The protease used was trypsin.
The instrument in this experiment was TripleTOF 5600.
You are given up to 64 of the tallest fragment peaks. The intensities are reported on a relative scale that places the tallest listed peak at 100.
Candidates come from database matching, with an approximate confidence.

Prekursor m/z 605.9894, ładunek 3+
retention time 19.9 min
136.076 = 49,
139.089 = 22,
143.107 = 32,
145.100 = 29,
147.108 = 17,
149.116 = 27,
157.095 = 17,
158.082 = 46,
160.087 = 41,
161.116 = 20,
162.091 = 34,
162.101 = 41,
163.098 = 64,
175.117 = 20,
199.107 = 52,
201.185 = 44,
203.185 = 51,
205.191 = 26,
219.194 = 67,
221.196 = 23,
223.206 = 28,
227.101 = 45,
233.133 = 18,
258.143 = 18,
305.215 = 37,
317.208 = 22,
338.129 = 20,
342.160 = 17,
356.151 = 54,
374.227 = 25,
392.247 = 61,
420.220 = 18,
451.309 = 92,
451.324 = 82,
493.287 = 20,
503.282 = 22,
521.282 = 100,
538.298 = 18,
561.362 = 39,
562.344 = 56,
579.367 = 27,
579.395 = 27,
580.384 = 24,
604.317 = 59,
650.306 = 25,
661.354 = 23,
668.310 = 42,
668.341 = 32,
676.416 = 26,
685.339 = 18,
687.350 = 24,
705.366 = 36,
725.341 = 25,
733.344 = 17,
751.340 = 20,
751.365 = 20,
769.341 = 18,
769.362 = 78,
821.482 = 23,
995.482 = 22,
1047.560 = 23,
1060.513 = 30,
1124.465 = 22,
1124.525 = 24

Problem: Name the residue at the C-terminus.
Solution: Lysine, written K.

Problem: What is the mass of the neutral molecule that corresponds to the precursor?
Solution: Evaluating 3 × (m/z − 1.00728) gives 1814.946 Da.

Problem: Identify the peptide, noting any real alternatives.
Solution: [iTRAQ8plex]-SEM[Oxidation]TPEELQK[iTRAQ8plex] (99%)

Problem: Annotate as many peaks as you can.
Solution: [(392.247, "b1"), (451.324, "y1"), (493.287, "a2"), (503.282, "b2-H2O"), (521.282, "b2"), (561.362, "y2-H2O"), (562.344, "y2-NH3"), (579.367, "y2"), (650.306, "b3-H2O"), (668.310, "b3"), (705.366, "b4-CH4SO"), (751.365, "b4-H2O"), (769.362, "b4"), (995.482, "b6"), (1060.513, "b7-CH4SO"), (1124.525, "b7")]

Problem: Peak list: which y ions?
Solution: y1 and y2.

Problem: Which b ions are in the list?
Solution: b1, b2, b3, b4, b6 and b7.

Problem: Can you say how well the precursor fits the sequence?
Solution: The expected m/z is 605.9921, making the error -4.5 ppm.

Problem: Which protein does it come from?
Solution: Small nuclear ribonucleoprotein Sm D2 (SNRPD2, A0ABI8AJU5), residues 9 to 18.